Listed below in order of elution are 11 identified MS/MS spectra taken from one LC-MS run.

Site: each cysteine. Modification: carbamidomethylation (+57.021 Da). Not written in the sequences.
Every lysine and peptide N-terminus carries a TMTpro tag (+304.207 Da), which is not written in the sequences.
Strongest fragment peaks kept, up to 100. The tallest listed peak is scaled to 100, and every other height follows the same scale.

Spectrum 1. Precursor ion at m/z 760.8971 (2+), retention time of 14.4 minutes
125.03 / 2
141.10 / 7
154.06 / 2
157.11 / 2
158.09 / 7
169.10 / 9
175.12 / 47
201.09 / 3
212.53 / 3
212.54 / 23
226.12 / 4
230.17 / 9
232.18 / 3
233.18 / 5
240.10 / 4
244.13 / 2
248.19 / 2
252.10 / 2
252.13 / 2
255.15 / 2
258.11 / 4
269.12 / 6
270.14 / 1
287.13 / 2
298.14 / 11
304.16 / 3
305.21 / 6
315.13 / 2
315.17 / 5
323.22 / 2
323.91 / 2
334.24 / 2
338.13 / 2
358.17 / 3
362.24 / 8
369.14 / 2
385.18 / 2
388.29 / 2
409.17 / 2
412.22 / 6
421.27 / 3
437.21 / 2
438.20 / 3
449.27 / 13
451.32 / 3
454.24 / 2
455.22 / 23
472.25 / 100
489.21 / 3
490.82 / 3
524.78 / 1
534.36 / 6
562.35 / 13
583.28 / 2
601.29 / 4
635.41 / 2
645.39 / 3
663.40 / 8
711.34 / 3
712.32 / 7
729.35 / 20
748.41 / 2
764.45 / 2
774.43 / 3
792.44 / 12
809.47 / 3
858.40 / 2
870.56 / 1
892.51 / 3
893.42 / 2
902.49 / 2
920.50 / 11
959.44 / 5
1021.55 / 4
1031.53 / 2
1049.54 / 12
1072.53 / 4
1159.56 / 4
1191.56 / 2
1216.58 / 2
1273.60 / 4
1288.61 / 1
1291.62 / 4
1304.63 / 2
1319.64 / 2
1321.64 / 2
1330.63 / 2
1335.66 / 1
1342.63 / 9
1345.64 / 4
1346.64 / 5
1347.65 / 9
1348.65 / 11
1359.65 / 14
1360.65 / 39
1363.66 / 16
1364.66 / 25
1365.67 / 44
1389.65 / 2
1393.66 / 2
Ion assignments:
175.12 → y1
304.16 → y2
472.25 → y4
601.29 → y5
729.35 → y6
858.40 → y7
959.44 → y8
1072.53 → y9
1159.56 → y10
362.24 → b1
449.27 → b2
562.35 → b3
663.40 → b4
792.44 → b5
920.50 → b6
1049.54 → b7
157.11 → y1-H2O
158.09 → y1-NH3
287.13 → y2-NH3
358.17 → y3-NH3
454.24 → y4-H2O
455.22 → y4-NH3
583.28 → y5-H2O
711.34 → y6-H2O
712.32 → y6-NH3
645.39 → b4-H2O
774.43 → b5-H2O
902.49 → b6-H2O
1031.53 → b7-H2O
334.24 → a1
421.27 → a2
534.36 → a3
635.41 → a4
764.45 → a5
892.51 → a6
1021.55 → a7
141.10 → internal-PA-CO
169.10 → internal-PA
201.09 → internal-AE
240.10 → internal-EQ-H2O
258.11 → internal-EQ
298.14 → internal-EPA
305.21 → cleaved tag
Rank 1: GSLTEQEPAER, almost certain, 99%
Explained intensity: 55%; Observed mass: 1519.780 Da

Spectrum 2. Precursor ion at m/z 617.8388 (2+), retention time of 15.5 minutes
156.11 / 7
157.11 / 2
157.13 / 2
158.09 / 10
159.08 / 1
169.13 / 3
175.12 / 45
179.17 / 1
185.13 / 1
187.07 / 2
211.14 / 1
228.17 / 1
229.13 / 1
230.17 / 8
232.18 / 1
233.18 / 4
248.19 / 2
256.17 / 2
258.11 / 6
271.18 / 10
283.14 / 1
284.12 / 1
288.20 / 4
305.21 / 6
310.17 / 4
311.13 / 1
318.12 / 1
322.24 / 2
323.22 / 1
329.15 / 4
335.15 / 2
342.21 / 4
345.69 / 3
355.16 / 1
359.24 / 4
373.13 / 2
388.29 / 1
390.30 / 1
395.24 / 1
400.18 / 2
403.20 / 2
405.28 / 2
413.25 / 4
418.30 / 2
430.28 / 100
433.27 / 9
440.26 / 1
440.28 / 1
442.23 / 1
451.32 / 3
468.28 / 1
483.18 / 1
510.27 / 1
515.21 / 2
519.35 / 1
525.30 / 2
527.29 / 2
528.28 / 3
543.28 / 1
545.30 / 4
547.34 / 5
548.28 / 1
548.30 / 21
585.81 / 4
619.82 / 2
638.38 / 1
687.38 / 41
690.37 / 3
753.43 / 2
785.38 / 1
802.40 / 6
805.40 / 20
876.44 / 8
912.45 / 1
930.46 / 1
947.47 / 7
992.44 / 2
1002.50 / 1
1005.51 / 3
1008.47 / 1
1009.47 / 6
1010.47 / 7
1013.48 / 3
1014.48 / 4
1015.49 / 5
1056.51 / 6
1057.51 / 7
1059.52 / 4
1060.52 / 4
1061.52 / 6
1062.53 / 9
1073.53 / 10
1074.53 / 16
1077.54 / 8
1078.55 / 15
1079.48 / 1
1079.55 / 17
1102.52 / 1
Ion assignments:
175.12 → y1
288.20 → y2
359.24 → y3
430.28 → y4
545.30 → y5
687.38 → y7
802.40 → y8
433.27 → b1
548.30 → b2
690.37 → b4
805.40 → b5
876.44 → b6
947.47 → b7
157.11 → y1-H2O
158.09 → y1-NH3
271.18 → y2-NH3
342.21 → y3-NH3
413.25 → y4-NH3
527.29 → y5-H2O
528.28 → y5-NH3
785.38 → y8-NH3
405.28 → a1
157.13 → internal-AL-CO
159.08 → internal-DA-CO
185.13 → internal-AL
187.07 → internal-DA
256.17 → internal-AAL
258.11 → internal-DAA
329.15 → internal-AADA
373.13 → internal-DAAD
305.21 → cleaved tag
Rank 1: QDAADAALR, almost certain, 99%
Explained intensity: 60%; Observed mass: 1233.663 Da

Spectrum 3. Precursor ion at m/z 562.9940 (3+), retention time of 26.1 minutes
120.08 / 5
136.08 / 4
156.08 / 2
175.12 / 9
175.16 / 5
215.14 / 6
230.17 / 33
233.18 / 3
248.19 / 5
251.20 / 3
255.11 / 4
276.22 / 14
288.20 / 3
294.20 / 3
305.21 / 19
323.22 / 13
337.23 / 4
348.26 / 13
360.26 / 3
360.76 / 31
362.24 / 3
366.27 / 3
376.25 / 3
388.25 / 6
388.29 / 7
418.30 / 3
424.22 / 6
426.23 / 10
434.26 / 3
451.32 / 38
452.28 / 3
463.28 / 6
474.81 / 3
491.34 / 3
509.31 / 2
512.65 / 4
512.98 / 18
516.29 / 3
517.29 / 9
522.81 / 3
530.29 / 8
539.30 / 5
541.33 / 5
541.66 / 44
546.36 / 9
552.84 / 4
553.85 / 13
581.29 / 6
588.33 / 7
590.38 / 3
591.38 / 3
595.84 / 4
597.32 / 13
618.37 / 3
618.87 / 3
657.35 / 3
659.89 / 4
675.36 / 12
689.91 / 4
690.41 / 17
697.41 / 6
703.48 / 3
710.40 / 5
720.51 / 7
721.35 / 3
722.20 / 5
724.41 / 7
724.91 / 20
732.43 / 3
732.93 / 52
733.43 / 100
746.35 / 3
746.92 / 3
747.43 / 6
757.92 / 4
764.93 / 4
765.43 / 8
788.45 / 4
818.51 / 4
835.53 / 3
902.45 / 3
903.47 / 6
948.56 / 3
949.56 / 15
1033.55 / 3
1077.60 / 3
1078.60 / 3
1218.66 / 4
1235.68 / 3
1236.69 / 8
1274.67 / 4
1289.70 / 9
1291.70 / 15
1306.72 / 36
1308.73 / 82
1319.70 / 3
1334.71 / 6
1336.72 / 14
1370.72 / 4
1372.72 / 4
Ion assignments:
451.32 → y1
720.51 → y3
360.76 → y3^2+
835.53 → y4
474.81 → y5^2+
553.85 → y7^2+
618.37 → y8^2+
581.29 → b2
703.48 → y3-NH3
818.51 → y4-NH3
517.29 → b2-CH4SO
588.33 → b3-CH4SO
675.36 → b4-CH4SO
721.35 → b4-H2O
788.45 → b5-CH4SO
903.47 → b6-CH4SO
1218.66 → b8-H2O
541.66 → parent-CH4SO^3+
305.21 → cleaved tag
618.87 → y8^2+ iso1
Rank 1: M(+15.99)EASIDRIK, highly likely, 90%
Explained intensity: 23%; Observed mass: 1685.960 Da

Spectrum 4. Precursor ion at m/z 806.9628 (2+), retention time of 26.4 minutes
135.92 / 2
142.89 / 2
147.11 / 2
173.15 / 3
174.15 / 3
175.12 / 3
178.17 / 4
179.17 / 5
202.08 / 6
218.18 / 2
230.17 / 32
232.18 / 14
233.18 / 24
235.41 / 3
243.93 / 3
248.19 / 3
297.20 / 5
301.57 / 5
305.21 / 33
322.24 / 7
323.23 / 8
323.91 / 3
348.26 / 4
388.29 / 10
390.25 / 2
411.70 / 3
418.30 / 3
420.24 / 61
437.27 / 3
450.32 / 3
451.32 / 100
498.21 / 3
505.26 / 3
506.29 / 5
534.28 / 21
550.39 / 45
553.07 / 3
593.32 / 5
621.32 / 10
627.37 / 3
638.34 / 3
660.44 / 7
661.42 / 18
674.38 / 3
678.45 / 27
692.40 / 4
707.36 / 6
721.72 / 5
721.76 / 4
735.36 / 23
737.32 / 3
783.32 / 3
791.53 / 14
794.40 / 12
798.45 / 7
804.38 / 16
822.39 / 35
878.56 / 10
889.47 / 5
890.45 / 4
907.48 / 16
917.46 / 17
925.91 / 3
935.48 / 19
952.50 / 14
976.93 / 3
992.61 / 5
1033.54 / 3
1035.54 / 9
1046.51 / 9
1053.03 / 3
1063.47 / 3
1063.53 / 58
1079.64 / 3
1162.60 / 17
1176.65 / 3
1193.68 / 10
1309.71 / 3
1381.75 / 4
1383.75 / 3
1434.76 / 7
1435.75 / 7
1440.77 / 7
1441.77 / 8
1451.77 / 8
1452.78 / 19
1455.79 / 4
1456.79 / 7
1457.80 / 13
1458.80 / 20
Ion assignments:
451.32 → y1
550.39 → y2
678.45 → y3
791.53 → y4
878.56 → y5
992.61 → y6
1079.64 → y7
1193.68 → y8
420.24 → b1
534.28 → b2
621.32 → b3
735.36 → b4
822.39 → b5
935.48 → b6
1063.53 → b7
1162.60 → b8
660.44 → y3-H2O
661.42 → y3-NH3
1176.65 → y8-NH3
804.38 → b5-H2O
917.46 → b6-H2O
1046.51 → b7-NH3
506.29 → a2
593.32 → a3
707.36 → a4
794.40 → a5
907.48 → a6
1035.54 → a7
798.45 → parent-NH3^2+
202.08 → internal-NS
305.21 → cleaved tag
Rank 1: DNSNSLQVK, almost certain, 99%
Explained intensity: 64%; Observed mass: 1611.911 Da

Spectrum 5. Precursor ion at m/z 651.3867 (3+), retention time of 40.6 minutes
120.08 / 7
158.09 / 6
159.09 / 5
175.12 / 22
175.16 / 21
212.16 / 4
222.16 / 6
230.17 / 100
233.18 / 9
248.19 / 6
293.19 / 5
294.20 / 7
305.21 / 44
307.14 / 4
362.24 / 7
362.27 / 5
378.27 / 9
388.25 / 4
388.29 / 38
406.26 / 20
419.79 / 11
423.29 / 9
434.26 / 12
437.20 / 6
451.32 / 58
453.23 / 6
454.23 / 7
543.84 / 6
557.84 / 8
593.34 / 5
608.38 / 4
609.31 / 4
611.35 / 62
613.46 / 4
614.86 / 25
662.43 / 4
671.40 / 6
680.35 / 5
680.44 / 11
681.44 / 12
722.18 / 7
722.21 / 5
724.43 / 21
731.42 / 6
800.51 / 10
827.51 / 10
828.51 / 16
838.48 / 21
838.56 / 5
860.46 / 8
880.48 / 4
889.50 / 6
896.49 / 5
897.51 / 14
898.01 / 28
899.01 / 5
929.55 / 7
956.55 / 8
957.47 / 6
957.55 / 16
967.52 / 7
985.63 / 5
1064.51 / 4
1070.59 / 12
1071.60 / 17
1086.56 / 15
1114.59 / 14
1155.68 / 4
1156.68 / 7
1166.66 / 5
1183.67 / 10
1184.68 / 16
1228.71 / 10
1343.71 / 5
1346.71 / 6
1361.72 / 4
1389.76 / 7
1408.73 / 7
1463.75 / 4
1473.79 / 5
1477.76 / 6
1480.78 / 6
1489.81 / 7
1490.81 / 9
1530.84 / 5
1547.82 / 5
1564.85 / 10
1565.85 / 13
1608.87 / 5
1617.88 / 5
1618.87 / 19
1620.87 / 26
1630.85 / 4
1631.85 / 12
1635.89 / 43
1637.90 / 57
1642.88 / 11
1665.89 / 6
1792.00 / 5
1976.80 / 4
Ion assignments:
451.32 → y1
611.35 → y2
724.43 → y3
838.48 → y4
967.52 → y5
1114.59 → y6
406.26 → b1
838.56 → b2
419.79 → b2^2+
985.63 → b3
557.84 → b4^2+
1228.71 → b5
614.86 → b5^2+
671.40 → b6^2+
593.34 → y2-H2O
378.27 → a1
120.08 → imm F
305.21 → cleaved tag
Rank 1: TKFENLCK, almost certain, 99%
Explained intensity: 27%; Observed mass: 1951.138 Da

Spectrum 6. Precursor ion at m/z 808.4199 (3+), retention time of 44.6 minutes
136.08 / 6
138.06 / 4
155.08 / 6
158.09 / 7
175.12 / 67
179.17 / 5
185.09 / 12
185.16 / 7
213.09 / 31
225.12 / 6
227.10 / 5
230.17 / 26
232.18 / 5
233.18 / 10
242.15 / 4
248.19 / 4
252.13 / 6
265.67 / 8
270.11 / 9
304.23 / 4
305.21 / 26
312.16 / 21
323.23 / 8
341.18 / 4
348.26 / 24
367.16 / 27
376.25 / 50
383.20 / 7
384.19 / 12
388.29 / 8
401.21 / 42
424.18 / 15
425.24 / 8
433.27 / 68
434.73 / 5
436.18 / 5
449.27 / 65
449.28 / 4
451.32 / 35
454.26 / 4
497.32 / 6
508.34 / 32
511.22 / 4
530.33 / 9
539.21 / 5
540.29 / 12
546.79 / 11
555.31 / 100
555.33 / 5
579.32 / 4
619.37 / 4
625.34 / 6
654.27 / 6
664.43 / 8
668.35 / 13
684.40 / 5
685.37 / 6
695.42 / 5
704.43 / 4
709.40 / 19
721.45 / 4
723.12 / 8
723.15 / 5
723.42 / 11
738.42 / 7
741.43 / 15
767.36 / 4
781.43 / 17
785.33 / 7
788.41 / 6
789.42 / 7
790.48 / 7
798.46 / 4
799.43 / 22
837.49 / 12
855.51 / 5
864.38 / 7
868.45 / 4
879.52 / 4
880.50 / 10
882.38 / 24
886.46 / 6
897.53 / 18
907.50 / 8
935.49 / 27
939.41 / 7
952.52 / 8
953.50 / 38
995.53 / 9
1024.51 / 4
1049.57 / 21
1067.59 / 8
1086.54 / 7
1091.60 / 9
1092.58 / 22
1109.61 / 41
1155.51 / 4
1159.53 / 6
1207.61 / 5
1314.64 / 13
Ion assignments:
175.12 → y1
401.21 → y3
685.37 → y5
798.46 → y6
897.53 → y7
449.27 → y7^2+
1109.61 → y9
555.31 → y9^2+
1024.51 → y19^2+
376.25 → b1
433.27 → b2
530.33 → b3
684.40 → b5
799.43 → b6
886.46 → b7
1086.54 → b9
1314.64 → b11
158.09 → y1-NH3
383.20 → y3-H2O
384.19 → y3-NH3
540.29 → y4-NH3
668.35 → y5-NH3
781.43 → y6-NH3
879.52 → y7-H2O
880.50 → y7-NH3
995.53 → y8-NH3
1091.60 → y9-H2O
1092.58 → y9-NH3
546.79 → y9-NH3^2+
1207.61 → y10-NH3
868.45 → b7-H2O
348.26 → a1
155.08 → internal-GP
185.09 → internal-DP-CO
213.09 → internal-DP
227.10 → internal-PE
242.15 → internal-LQ
252.13 → internal-GPP
270.11 → internal-PGD
312.16 → internal-PDV
367.16 → internal-PPGD
425.24 → internal-PDVL
497.32 → internal-VLQR
709.40 → internal-PDVLQR
305.21 → cleaved tag
Rank 1: AGPPGDSAELDPDVLQRPER, almost certain, 99%
Explained intensity: 63%; Observed mass: 2422.238 Da

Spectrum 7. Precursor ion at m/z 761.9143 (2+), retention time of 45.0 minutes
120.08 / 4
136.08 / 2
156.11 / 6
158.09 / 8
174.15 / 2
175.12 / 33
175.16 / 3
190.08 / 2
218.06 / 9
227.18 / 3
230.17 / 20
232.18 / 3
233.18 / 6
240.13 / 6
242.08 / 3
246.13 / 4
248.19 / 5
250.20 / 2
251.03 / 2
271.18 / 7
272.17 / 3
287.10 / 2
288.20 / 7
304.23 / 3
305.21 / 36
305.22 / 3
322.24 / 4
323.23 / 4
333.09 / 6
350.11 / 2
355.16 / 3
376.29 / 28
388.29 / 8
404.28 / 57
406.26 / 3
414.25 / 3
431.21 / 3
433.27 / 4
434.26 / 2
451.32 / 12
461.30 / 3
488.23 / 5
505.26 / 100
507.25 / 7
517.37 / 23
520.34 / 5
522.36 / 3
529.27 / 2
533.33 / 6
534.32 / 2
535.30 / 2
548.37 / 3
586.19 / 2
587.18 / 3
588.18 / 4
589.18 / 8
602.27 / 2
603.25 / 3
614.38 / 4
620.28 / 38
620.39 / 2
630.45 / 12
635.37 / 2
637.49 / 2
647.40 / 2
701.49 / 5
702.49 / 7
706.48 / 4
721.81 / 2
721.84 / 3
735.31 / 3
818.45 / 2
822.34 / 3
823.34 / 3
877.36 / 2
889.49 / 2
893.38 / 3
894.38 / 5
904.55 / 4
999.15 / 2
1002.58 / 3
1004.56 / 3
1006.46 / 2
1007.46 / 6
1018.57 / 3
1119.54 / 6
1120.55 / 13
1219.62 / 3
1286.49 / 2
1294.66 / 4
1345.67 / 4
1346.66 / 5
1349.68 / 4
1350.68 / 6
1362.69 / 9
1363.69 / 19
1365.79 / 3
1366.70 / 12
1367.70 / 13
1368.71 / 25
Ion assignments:
175.12 → y1
288.20 → y2
505.26 → y4
620.28 → y5
735.31 → y6
822.34 → y7
893.38 → y8
1006.46 → y9
1119.54 → y10
404.28 → b1
517.37 → b2
630.45 → b3
701.49 → b4
1018.57 → b7
158.09 → y1-NH3
271.18 → y2-NH3
431.21 → y3-NH3
488.23 → y4-NH3
602.27 → y5-H2O
603.25 → y5-NH3
376.29 → a1
218.06 → internal-GC
227.18 → internal-IL
333.09 → internal-DGC
305.21 → cleaved tag
Rank 1: VILASDDGCIR, almost certain, 99%
Explained intensity: 53%; Observed mass: 1521.814 Da

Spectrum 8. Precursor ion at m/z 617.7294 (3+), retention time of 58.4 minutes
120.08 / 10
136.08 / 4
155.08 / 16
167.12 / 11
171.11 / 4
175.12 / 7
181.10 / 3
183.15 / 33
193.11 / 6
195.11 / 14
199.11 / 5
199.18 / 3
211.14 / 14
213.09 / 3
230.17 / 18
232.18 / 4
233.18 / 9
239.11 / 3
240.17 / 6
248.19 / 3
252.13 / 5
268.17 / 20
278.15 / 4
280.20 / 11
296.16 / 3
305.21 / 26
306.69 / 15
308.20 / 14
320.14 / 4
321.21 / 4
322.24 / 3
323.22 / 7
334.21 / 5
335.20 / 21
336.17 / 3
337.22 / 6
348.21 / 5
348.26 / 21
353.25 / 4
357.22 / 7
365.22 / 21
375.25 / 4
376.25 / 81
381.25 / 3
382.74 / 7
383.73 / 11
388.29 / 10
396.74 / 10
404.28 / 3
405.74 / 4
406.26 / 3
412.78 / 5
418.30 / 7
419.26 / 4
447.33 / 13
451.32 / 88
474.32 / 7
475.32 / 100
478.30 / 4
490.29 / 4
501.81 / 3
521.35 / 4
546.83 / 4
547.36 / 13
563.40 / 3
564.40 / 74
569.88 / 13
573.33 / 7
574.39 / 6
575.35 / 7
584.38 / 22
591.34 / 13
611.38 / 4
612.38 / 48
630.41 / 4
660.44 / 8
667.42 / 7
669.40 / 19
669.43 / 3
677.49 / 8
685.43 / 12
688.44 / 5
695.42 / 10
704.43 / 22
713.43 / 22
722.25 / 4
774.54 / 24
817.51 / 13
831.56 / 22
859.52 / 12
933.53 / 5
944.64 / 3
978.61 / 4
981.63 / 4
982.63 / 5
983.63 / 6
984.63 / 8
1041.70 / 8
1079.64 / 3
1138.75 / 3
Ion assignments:
451.32 → y1
564.40 → y2
677.49 → y3
774.54 → y4
831.56 → y5
944.64 → y6
1041.70 → y7
521.35 → y7^2+
1138.75 → y8
569.88 → y8^2+
376.25 → b1
475.32 → b2
612.38 → b3
306.69 → b3^2+
713.43 → b4
357.22 → b4^2+
405.74 → b5^2+
695.42 → b4-H2O
348.21 → b4-H2O^2+
396.74 → b5-H2O^2+
501.81 → b7-H2O^2+
348.26 → a1
447.33 → a2
584.38 → a3
685.43 → a4
155.08 → internal-GP
167.12 → internal-PP-CO
171.11 → internal-LG
181.10 → internal-TP-H2O
183.15 → internal-PL-CO
195.11 → internal-PP
199.11 → internal-TP
211.14 → internal-PL
239.11 → internal-HT
268.17 → internal-PLG
278.15 → internal-TPP-H2O
296.16 → internal-TPP
308.20 → internal-PPL
336.17 → internal-HTP
365.22 → internal-PPLG
381.25 → internal-LGPI
478.30 → internal-PLGPI
575.35 → internal-PPLGPI
305.21 → cleaved tag
Rank 1: AVHTPPLGPILK, almost certain, 99%
Explained intensity: 68%; Observed mass: 1850.166 Da

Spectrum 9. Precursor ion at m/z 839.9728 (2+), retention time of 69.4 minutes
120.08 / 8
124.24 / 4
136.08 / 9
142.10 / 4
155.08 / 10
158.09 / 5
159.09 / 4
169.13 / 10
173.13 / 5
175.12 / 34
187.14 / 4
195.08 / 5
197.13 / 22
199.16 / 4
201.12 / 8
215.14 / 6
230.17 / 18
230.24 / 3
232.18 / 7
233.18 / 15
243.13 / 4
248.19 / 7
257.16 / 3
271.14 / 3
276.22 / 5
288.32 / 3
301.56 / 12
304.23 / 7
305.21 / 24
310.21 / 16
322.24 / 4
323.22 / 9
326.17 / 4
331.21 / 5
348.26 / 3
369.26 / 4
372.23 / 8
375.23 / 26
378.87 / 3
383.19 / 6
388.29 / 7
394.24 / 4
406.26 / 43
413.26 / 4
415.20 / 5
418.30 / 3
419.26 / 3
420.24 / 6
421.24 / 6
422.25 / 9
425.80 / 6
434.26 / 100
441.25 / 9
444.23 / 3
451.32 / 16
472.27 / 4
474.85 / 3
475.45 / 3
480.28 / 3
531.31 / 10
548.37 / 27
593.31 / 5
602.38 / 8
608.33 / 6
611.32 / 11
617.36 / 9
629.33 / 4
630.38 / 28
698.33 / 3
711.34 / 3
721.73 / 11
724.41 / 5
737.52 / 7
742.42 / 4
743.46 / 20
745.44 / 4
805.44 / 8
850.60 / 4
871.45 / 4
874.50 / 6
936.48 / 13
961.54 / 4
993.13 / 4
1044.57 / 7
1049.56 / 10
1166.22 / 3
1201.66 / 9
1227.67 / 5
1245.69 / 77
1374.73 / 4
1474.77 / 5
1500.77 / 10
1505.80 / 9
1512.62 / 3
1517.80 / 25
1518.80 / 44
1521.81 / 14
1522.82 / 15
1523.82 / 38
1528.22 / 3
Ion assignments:
175.12 → y1
375.23 → y3
617.36 → y5
805.44 → y7
936.48 → y8
1049.56 → y9
1245.69 → y11
434.26 → b1
531.31 → b2
630.38 → b3
743.46 → b4
874.50 → b5
961.54 → b6
158.09 → y1-NH3
257.16 → y2-NH3
1227.67 → y11-H2O
1044.57 → b7-H2O
406.26 → a1
602.38 → a3
310.21 → internal-PVI
441.25 → internal-PVIM
629.33 → internal-PVIMST
305.21 → cleaved tag
Rank 1: EPVIMSTLETVR, almost certain, 99%
Explained intensity: 44%; Observed mass: 1677.931 Da

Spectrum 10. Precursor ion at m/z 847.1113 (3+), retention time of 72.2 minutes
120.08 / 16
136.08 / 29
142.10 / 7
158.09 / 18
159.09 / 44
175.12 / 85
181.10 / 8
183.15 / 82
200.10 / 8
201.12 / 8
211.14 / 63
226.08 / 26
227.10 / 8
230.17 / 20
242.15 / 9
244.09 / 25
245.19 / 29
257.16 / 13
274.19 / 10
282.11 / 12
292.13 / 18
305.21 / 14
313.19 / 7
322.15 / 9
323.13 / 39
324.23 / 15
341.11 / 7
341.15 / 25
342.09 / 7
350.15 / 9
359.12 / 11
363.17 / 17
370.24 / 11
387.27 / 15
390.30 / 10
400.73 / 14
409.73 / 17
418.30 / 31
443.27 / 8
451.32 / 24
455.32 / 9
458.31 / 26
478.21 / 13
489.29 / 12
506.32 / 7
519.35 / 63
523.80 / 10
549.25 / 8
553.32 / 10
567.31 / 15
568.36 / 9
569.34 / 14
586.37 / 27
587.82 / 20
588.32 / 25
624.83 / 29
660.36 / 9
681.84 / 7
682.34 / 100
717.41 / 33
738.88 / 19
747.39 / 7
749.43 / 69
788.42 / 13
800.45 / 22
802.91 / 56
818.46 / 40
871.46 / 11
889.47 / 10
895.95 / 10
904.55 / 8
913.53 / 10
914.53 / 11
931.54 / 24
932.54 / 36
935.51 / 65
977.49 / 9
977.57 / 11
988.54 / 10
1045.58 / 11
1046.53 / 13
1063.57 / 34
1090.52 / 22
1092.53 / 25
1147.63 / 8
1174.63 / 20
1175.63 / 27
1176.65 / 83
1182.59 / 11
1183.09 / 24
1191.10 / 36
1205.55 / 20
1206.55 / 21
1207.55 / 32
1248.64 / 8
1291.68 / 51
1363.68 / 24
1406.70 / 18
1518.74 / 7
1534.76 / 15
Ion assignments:
175.12 → y1
274.19 → y2
387.27 → y3
458.31 → y4
586.37 → y5
749.43 → y6
935.51 → y7
1063.57 → y8
1176.65 → y9
1291.68 → y10
1406.70 → y11
1534.76 → y12
567.31 → b7^2+
1248.64 → b8
624.83 → b8^2+
1363.68 → b9
682.34 → b9^2+
738.88 → b10^2+
802.91 → b11^2+
895.95 → b12^2+
977.49 → b13^2+
158.09 → y1-NH3
257.16 → y2-NH3
370.24 → y3-NH3
569.34 → y5-NH3
1046.53 → y8-NH3
660.36 → b3-NH3
788.42 → b4-NH3
889.47 → b5-NH3
988.54 → b6-NH3
200.10 → internal-QA
201.12 → internal-TV
242.15 → internal-LQ
244.09 → internal-QD
292.13 → internal-YQ
313.19 → internal-QAL
322.15 → internal-WY-CO
350.15 → internal-WY
359.12 → internal-QDD
363.17 → internal-YQA
478.21 → internal-QWY
549.25 → internal-WYQA
136.08 → imm Y
159.09 → imm W
305.21 → cleaved tag
Rank 1: SREQTVQDDLQWYQALVR, almost certain, 99%
Explained intensity: 50%; Observed mass: 2538.312 Da

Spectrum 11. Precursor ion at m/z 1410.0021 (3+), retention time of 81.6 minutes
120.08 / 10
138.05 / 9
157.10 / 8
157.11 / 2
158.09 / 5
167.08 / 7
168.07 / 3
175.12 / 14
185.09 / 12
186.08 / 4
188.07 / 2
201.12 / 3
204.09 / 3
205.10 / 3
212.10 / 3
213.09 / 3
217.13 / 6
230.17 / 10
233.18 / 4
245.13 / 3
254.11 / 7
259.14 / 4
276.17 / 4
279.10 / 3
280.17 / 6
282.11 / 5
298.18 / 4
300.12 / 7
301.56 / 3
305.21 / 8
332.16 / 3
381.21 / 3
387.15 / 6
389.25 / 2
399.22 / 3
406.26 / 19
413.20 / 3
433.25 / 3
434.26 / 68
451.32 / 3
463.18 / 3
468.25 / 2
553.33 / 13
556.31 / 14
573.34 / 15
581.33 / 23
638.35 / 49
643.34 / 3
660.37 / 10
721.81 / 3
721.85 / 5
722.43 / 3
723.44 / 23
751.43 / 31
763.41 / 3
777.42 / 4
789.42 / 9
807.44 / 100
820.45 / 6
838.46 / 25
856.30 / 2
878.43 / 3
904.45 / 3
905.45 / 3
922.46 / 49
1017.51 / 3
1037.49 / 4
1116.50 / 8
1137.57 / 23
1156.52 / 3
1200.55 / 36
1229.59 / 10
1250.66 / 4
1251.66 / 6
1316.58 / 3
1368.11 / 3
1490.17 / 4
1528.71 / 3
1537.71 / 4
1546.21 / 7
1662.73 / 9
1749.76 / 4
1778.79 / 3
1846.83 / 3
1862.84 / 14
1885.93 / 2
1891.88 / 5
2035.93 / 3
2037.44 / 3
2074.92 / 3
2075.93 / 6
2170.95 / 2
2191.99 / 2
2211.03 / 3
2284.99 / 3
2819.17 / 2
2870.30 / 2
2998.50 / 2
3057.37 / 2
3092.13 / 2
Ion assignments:
175.12 → y1
276.17 → y2
389.25 → y3
573.34 → y5
660.37 → y6
807.44 → y7
922.46 → y8
1037.49 → y9
1200.55 → y10
1662.73 → y14
1749.76 → y15
1862.84 → y16
2074.92 → y18
1546.21 → y28^2+
434.26 → b1
581.33 → b2
638.35 → b3
751.43 → b4
838.46 → b5
1137.57 → b8
1250.66 → b9
157.11 → y1-H2O
158.09 → y1-NH3
259.14 → y2-NH3
556.31 → y5-NH3
643.34 → y6-NH3
789.42 → y7-H2O
904.45 → y8-H2O
1537.71 → y28-NH3^2+
820.45 → b5-H2O
406.26 → a1
553.33 → a2
723.44 → a4
157.10 → internal-SP-CO
167.08 → internal-SP-H2O
185.09 → internal-SP
201.12 → internal-IS
205.10 → internal-FG
213.09 → internal-PD
217.13 → internal-PF-CO
245.13 → internal-PF
279.10 → internal-YD
280.17 → internal-ISP-H2O
282.11 → internal-PSD-H2O
298.18 → internal-ISP
300.12 → internal-PSD
332.16 → internal-PFS
387.15 → internal-SPSD
399.22 → internal-PSIT
413.20 → internal-PSDI
463.18 → internal-PSYD
120.08 → imm F
305.21 → cleaved tag
2075.93 → y18 iso1
Rank 1: EFGISPSDIPFSQGSGSRPDLSPSYDYDDFSPSITR, almost certain, 99%
Explained intensity: 81%; Observed mass: 4226.984 Da

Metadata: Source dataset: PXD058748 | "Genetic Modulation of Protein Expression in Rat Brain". In terms of species, the sample is from Rattus norvegicus. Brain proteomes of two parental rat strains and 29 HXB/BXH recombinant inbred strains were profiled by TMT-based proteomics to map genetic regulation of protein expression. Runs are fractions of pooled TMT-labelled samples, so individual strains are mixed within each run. Sample details: material: whole brain. Protein cleavage by trypsin. Instrument used: Orbitrap Fusion. Fragmentation used: HCD.